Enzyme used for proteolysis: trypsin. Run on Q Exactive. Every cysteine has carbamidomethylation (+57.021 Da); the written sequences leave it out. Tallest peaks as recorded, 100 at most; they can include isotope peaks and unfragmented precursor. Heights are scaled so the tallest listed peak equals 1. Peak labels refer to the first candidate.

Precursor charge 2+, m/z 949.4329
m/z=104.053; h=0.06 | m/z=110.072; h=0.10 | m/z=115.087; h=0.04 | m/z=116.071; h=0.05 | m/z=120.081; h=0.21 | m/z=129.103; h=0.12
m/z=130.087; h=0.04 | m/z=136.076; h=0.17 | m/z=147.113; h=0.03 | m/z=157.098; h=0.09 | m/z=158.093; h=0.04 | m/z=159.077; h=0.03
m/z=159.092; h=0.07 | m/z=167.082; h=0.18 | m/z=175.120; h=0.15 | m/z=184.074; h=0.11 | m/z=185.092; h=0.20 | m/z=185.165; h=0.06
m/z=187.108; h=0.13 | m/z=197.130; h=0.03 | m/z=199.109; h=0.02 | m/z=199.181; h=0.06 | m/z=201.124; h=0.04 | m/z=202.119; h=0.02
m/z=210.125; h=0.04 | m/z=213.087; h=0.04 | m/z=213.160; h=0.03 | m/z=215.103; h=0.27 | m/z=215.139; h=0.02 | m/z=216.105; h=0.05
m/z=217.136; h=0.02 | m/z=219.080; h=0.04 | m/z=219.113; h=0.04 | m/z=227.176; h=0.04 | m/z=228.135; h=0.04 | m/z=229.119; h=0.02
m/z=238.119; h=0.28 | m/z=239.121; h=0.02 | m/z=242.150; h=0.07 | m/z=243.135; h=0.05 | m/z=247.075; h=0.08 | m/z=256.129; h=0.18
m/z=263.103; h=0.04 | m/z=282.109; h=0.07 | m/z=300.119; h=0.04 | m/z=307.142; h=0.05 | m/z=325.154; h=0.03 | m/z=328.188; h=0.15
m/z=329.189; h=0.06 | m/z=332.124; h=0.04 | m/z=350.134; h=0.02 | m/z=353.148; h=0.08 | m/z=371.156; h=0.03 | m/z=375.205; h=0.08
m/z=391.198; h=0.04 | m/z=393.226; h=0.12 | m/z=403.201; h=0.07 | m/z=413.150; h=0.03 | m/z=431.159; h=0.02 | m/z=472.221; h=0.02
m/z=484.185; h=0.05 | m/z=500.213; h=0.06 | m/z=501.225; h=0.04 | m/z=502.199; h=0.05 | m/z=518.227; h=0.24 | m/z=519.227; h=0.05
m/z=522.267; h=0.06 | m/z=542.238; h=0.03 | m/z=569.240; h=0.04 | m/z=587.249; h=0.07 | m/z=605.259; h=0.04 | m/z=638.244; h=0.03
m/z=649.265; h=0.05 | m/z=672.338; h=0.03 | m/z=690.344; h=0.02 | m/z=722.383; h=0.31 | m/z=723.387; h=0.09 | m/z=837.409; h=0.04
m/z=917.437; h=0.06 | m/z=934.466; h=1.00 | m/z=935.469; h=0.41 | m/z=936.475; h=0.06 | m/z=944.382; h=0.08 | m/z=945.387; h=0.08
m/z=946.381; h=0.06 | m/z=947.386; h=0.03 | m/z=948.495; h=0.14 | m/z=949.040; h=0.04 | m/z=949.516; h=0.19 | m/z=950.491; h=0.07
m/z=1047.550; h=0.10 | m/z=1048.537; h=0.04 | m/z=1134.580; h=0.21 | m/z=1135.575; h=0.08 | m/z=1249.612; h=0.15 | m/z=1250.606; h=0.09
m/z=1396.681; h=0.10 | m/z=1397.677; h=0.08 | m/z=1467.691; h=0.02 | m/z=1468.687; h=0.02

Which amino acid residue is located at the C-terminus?
Residue: arginine (R).

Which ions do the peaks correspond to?
y1	175.120
y3	393.226
y4	522.267
y6	722.383
y7	837.409
y8	934.466
y9	1047.550
y10	1134.580
y11	1249.612
y12	1396.681
b2	247.075
b4	431.159
b5	502.199
b6	649.265
y1-NH3	158.093
y8-NH3	917.437
b4-H2O	413.150
b5-H2O	484.185
a2	219.080
internal-PSA-H2O	238.119
internal-PSA	256.129
internal-DPS-H2O	282.109
internal-DPS	300.119
internal-FDS-H2O	332.124
internal-FDS	350.134
internal-DPSA	371.156
internal-PSAF	403.201
internal-PSAFD	518.227
internal-PSAFDS	605.259
imm(M)	104.053
imm(F)	120.081
internal-PSA-H2O M+1	239.121
internal-PSAFD M+1	519.227
y6 M+1	723.387
y8 M+1	935.469
y8 M+2	936.475
y10 M+1	1135.575
y11 M+1	1250.606
y12 M+1	1397.677

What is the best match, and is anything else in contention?
1) MDPSAFDSIPDTVEAFR, probability 99%

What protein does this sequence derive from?
3,4-dihydroxy-2-butanone 4-phosphate synthase (NCU05983, Q7S213), residues 9 to 25.